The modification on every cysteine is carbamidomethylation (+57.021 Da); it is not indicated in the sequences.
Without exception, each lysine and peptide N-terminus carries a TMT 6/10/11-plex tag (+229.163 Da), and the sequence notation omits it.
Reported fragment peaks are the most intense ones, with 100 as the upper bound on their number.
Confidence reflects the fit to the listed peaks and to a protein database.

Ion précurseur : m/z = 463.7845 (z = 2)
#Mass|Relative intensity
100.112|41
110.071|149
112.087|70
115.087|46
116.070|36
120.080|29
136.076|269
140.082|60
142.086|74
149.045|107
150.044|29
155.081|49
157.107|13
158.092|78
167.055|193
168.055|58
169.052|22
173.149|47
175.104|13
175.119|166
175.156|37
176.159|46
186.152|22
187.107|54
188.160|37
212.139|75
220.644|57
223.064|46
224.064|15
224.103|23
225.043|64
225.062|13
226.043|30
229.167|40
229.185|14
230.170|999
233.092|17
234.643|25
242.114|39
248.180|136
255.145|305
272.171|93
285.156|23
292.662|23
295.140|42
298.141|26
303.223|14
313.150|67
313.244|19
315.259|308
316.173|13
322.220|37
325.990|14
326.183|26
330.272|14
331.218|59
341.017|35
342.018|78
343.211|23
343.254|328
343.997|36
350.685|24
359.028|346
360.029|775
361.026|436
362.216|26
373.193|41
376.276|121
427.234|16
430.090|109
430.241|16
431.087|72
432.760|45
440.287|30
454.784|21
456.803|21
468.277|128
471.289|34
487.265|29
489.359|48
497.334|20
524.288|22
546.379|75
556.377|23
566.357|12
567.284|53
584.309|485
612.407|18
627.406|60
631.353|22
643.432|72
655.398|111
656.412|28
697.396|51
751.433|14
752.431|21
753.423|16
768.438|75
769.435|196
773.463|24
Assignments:
imm R-17	112.087
y1-18	157.107
y1-17	158.092
y1	175.119
internal PGS-18	224.103
whole tag	230.170
internal PGS	242.114
y2-17	255.145
y2	272.171
y6^2	292.662
internal PGSA	313.150
a1	315.259
y3-17	326.183
y3	343.211
b1	343.254
y4	430.241
p-18^2	454.784
y5	487.265
b3	497.334
b4-18	566.357
y6-17	567.284
y6	584.309
a5	627.406
b5	655.398
First choice: IPGSAPR
Estimated confidence: near certain
Modifications: only the fixed ones
Calculated mass: 925.5548 Da
Bond coverage: 6 of 6
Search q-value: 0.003
Precursor neutral mass: 925.554 Da
Residues whose order the peaks leave open: none

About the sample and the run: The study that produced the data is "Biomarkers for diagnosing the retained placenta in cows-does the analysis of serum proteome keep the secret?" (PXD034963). In terms of species, the sample is from Bos taurus. Sample details: material: serum; time: 12-24 h after calving; mixed groups: retained placenta and physiologic puerperium samples plus pooled internal standard. Digest: trypsin. Spectra were acquired on Q Exactive.